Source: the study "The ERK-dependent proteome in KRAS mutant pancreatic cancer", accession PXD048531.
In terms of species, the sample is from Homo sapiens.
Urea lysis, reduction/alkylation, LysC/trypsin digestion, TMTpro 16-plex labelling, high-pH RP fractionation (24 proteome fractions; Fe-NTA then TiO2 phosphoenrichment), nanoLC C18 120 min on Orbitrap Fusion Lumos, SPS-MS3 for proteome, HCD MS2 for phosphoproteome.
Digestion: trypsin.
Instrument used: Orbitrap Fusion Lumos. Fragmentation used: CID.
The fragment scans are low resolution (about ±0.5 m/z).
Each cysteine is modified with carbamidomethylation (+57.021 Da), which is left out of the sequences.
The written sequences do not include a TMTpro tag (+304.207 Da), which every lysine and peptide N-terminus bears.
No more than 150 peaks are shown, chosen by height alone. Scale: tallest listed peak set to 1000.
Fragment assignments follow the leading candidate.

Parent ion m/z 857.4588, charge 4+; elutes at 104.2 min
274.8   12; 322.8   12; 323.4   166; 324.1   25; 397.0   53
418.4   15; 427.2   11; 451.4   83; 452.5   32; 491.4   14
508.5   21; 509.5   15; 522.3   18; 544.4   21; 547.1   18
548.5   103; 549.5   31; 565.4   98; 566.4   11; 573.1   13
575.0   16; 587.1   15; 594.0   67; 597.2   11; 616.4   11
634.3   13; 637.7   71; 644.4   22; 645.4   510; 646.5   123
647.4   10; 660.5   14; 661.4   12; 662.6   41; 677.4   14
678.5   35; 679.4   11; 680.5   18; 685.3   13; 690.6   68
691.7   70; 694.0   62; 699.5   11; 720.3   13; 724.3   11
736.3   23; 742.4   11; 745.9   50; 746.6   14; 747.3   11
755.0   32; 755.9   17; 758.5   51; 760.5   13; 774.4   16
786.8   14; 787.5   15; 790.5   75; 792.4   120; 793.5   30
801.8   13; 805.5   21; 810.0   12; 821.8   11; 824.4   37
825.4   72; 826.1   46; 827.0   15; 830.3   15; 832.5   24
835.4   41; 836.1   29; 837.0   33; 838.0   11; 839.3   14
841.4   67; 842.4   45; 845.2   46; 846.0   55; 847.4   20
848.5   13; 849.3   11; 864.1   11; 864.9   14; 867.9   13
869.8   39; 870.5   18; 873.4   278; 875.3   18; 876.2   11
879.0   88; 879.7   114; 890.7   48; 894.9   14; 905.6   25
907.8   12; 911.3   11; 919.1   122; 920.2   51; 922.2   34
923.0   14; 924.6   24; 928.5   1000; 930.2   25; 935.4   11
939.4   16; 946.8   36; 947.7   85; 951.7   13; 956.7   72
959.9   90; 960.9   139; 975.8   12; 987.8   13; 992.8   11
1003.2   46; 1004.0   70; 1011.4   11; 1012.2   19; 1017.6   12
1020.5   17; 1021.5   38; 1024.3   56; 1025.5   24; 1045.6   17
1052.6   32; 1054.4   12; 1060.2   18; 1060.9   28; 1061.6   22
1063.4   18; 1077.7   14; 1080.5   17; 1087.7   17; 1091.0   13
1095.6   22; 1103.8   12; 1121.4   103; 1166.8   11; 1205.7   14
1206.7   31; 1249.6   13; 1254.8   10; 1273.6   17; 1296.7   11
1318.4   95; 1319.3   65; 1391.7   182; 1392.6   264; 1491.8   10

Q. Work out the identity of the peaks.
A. 323.4 y3++, 451.4 y1, 452.5 y1 iso1, 548.5 y2, 594.0 y8++, 645.4 y3, 646.5 y3 iso1, 790.5 y12++, 792.4 y4, 793.5 y4 iso1, 805.5 b4, 905.6 y5, 919.1 y14-H2O++, 924.6 b14++, 928.5 y14++, 947.7 y15-H2O++, 956.7 y15++, 959.9 b15++, 1052.6 b17++, 1121.4 b18++, 1318.4 b22++, 1391.7 b23++

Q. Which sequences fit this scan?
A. LMQQNPAGELEGFQAQGHPPSLFPPK
Match confidence: firm, 99%